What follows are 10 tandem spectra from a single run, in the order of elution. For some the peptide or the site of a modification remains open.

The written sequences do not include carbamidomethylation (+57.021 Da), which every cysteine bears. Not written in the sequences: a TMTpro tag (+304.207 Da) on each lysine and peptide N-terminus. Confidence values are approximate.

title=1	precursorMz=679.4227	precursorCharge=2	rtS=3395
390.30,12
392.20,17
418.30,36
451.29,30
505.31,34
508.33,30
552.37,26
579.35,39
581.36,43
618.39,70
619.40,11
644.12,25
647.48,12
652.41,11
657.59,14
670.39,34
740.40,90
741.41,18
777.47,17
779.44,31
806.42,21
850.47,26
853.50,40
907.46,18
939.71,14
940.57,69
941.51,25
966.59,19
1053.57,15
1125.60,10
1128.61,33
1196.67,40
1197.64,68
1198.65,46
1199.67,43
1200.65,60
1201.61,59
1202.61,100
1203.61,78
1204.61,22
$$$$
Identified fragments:
b1	392.20
y1	451.29
b2	505.31
y2	552.37
b3	618.39
b3 isotope	619.40
precursor-18^2	670.39
y4	740.40
y4 isotope	741.41
b5	806.42
y5	853.50
b6	907.46
y6	966.59
Best hit: SLIGMTK
Confidence in the match: likely
Runners-up: -

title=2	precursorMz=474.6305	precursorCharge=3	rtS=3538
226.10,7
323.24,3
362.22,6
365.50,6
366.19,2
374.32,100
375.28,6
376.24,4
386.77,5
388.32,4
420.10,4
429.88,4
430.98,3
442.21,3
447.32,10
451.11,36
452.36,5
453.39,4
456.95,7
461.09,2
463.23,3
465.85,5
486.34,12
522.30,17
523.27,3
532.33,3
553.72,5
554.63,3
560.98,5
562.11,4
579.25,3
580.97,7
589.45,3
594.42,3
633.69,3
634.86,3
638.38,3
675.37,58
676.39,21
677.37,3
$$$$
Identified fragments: none
Best hit: unknown

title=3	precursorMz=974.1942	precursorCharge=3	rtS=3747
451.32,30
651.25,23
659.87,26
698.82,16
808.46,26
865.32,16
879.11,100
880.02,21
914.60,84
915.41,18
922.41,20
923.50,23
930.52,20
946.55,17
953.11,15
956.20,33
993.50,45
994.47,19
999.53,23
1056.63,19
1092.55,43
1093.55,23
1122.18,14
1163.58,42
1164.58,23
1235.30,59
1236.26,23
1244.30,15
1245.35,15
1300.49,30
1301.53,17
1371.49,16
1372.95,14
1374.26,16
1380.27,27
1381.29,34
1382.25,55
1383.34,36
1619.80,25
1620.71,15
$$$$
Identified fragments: none
Best hit: unknown

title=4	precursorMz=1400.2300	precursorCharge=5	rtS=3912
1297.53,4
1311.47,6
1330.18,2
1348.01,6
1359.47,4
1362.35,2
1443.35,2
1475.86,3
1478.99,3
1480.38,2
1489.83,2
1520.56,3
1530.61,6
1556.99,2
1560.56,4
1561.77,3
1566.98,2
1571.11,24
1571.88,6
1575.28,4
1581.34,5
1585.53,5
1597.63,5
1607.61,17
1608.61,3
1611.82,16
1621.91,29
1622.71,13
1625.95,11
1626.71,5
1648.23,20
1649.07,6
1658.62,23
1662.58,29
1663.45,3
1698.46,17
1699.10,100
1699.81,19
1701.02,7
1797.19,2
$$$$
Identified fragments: none
Best hit: unassigned

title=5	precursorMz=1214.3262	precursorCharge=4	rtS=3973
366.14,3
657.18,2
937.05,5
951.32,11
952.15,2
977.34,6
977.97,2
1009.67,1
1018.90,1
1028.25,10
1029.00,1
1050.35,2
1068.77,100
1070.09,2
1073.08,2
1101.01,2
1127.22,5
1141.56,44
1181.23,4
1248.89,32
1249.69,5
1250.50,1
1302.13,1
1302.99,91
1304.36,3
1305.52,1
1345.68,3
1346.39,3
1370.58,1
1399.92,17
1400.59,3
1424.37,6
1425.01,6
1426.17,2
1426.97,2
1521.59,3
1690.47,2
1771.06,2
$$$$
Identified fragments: none
Best hit: unassigned

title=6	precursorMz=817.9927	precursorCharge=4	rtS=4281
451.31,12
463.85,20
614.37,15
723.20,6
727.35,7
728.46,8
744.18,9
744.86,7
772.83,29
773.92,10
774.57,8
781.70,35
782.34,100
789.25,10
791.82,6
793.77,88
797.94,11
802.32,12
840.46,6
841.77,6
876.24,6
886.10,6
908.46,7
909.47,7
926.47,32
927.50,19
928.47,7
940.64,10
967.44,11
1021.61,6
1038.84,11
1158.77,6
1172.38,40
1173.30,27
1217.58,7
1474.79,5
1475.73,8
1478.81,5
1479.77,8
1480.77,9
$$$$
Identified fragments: none
Best hit: not identified

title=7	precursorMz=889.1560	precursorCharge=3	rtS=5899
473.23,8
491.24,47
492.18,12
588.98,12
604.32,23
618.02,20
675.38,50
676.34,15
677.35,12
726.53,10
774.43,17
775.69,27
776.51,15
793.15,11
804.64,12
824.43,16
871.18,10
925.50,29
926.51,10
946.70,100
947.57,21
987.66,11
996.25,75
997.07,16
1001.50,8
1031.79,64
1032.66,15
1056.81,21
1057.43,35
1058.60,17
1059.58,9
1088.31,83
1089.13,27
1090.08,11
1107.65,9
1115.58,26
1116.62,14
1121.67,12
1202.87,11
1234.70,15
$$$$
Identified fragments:
y4-18	473.23
y4	491.24
y4 isotope	492.18
y5	604.32
b9^2	618.02
y6	675.38
y6 isotope	676.34
b11^2	726.53
y7	774.43
b13^2	804.64
b5	824.43
y17^2	871.18
b6	925.50
b6 isotope	926.51
b16^2	946.70
b17^2	996.25
y9	1001.50
b18^2	1031.79
y10	1058.60
y10 isotope	1059.58
b19^2	1088.31
y11	1115.58
y11 isotope	1116.62
b8	1121.67
b21^2	1202.87
b9	1234.70
Best hit: GMAIFTPVICGVGGNLVAIQTSR
Confidence in the match: confident
Runners-up: -
Share of listed intensity explained: 75% | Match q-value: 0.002 | From protein: Solute carrier family 41 member 3 (SLC41A3, Q96GZ6) | Residues: 314-336

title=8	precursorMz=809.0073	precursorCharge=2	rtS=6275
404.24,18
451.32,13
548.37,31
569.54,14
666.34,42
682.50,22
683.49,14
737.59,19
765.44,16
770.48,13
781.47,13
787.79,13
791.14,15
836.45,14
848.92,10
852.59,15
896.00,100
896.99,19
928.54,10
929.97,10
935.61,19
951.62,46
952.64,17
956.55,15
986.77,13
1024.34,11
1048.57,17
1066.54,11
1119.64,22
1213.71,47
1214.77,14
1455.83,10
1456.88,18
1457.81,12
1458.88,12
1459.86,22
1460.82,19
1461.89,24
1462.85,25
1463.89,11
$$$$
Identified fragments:
b1	404.24
b3	666.34
y6	682.50
b4	765.44
y7	781.47
b5	836.45
y8	852.59
b6	935.61
y9	951.62
y9 isotope	952.64
b7	1048.57
y10	1066.54
b8	1119.64
y11	1213.71
y11 isotope	1214.77
Best hit: VFDVAVLAPLLR
Confidence in the match: confident
Runners-up: -
Share of listed intensity explained: 41% | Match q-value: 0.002 | From protein: Carbohydrate sulfotransferase 2 (CHST2, Q9Y4C5) | Residues: 308-319

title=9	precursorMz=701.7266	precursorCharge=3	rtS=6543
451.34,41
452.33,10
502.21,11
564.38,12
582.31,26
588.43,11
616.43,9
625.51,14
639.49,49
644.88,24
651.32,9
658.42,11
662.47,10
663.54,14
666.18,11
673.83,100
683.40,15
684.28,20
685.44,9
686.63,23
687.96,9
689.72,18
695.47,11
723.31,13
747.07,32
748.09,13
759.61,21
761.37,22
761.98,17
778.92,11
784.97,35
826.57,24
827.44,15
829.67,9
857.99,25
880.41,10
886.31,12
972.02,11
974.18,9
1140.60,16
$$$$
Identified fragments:
y1	451.34
y1 isotope	452.33
y2-18	564.38
y2	582.31
b8^2	639.49
b3	662.47
y3	695.47
b10^2	761.37
y10^2	778.92
y4	826.57
y4 isotope	827.44
b5	880.41
b7	1140.60
Best hit: ELDAFFLHMLMK
Confidence in the match: confident
Runners-up: -
Share of listed intensity explained: 34% | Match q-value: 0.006 | From protein: Secretagogin (SCGN, O76038) | Residues: 36-47

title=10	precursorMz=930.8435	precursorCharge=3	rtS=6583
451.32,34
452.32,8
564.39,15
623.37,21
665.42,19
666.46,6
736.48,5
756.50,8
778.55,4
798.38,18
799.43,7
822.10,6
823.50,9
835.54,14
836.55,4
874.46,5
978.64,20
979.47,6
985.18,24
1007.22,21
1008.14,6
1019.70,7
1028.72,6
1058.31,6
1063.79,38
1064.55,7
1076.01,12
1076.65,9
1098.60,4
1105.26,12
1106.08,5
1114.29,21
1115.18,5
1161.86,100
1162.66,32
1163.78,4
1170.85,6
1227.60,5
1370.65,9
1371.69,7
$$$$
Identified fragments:
y1	451.32
b1	452.32
y2	564.39
y3	665.42
y3 isotope	666.46
y4	778.55
b4	798.38
b4 isotope	799.43
y5	835.54
y5 isotope	836.55
b14^2	978.64
b15^2	1007.22
b16^2	1063.79
b17-18^2	1105.26
b17^2	1114.29
b18-18^2	1161.86
b9	1370.65
b9 isotope	1371.69
Best hit: FSCVPESMQPFDLLGITIK
Confidence in the match: probable
Runners-up: -
Share of listed intensity explained: 64% | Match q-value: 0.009 | From protein: Multivesicular body subunit 12B (MVB12B, Q9H7P6) | Residues: 265-283

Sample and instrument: The sample was sourced from Homo sapiens. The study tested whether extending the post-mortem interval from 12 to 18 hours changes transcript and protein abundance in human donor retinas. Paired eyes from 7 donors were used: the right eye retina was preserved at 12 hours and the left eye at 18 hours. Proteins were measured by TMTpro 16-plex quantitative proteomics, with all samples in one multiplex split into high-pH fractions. Sample details: material: retina (macular punch inferior to fovea); mixed in multiplex: post-mortem interval 12 h and 18 h, 7 donors; fraction: high pH fraction 35% acetonitrile. The protein sample was treated with trypsin for digestion. Note that the data were acquired on Orbitrap Eclipse with CID fragmentation. Low-resolution MS/MS; allow 0.5 m/z on fragment masses.